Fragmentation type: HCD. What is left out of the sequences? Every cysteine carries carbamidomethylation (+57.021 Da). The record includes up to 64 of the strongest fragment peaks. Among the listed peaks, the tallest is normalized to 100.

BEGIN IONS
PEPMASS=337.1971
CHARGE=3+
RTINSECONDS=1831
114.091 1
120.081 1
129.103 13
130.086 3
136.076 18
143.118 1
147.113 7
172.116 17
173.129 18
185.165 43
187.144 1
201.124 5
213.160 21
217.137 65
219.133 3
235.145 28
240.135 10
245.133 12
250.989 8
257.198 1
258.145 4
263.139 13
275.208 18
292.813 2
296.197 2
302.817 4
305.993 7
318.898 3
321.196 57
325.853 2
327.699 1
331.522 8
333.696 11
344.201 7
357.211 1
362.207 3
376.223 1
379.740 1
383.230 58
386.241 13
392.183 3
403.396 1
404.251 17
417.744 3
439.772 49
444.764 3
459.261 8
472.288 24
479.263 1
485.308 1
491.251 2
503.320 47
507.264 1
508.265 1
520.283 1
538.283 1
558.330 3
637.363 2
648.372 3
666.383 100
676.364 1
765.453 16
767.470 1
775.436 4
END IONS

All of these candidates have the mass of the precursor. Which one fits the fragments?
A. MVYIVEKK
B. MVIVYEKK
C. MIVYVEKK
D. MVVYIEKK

Result: C, MIVYVEKK.

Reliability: high
Peak labels: y1-H2O = 129.10 | y1-NH3 = 130.09 | imm Y = 136.08 | y1 = 147.11 | internal IV-CO = 185.17 | internal IV = 213.16 | a2 = 217.14 | internal VY-CO = 235.15 | internal EK-H2O = 240.14 | b2 = 245.13 | y2-H2O = 257.20 | internal EK = 258.15 | internal VY = 263.14 | y2 = 275.21 | precursor-NH3+++ = 331.52 | y5++ = 333.70 | b3 = 344.20 | internal VEK = 357.21 | internal VYV = 362.21 | internal IVY = 376.22 | y6++ = 383.23 | y3-H2O = 386.24 | internal YVE = 392.18 | y3 = 404.25 | y7++ = 439.77 | y4-H2O = 485.31 | internal VYVE = 491.25 | y4 = 503.32 | b4 = 507.26 | y5-H2O = 648.37 | y5 = 666.38 | y6 = 765.45